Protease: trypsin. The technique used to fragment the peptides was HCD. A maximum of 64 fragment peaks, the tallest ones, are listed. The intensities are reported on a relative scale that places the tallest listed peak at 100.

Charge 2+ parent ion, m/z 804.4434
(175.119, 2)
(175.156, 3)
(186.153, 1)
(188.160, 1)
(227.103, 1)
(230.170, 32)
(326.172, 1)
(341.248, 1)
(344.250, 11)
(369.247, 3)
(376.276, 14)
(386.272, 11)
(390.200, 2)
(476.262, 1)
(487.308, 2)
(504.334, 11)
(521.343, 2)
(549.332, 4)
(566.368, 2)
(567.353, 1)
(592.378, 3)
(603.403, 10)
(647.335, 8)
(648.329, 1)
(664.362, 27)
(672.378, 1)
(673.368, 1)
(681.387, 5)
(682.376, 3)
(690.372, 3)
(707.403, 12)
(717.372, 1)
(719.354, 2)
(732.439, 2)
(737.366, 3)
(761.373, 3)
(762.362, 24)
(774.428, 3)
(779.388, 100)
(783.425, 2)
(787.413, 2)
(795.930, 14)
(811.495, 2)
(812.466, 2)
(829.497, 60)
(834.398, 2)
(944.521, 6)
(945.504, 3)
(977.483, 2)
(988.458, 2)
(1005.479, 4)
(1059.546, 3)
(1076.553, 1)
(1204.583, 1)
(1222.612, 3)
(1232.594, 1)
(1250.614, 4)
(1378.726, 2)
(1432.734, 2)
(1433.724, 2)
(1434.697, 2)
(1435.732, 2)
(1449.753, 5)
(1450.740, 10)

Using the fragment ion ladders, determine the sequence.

Precursor at m/z 804.4434 and 2+, hence neutral mass 1606.872 Da.

From a start of water plus a proton (19.018), the y ions read from the C-terminal end:
y1 376.276: +357.258 = K(+229.16)
y2 504.334: +128.058 = Q
y3 603.403: +99.069 = V
y4 732.439: +129.036 = E
y5 829.497: +97.058 = P
y6 944.521: +115.024 = D
y7 1059.546: +115.025 = D
y8 1222.612: +163.066 = Y
End of the y ladder to MH+: 385.27 = R with the terminal +229.16

b ladder from the N-terminus, baseline proton = 1.007:
b1 386.272: +385.265 = R with the terminal +229.16
b2 549.332: +163.060 = Y
b3 664.362: +115.030 = D
b4 779.388: +115.026 = D
b6 1005.479: +226.091 = a gap that may be E + P (this step gives no order)
The last b ion falls 584.39 short of MH+ minus water, which corresponds to a gap of unknown composition

Assigned peptide [TMT6plex]-RYDDPEVQK[TMT6plex], theoretical mass 1606.872 Da.

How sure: 99%
Annotation: b4 779.39; y5 829.50; tag ion 230.17; b3 664.36; b4-17 762.36; y1 376.28; parent-17^2 795.93; b1 386.27; y2 504.33; y3 603.40; b3-17 647.34; y6 944.52; b6 1005.48; b2 549.33; b4-18 761.37; y7 1059.55; y8 1222.61; y4 732.44; b4^2 390.20; b6-17 988.46; y2-17 487.31; a6 977.48; a2 521.34; y5-17 812.47; y5-18 811.50; int PE 227.10; int PEV 326.17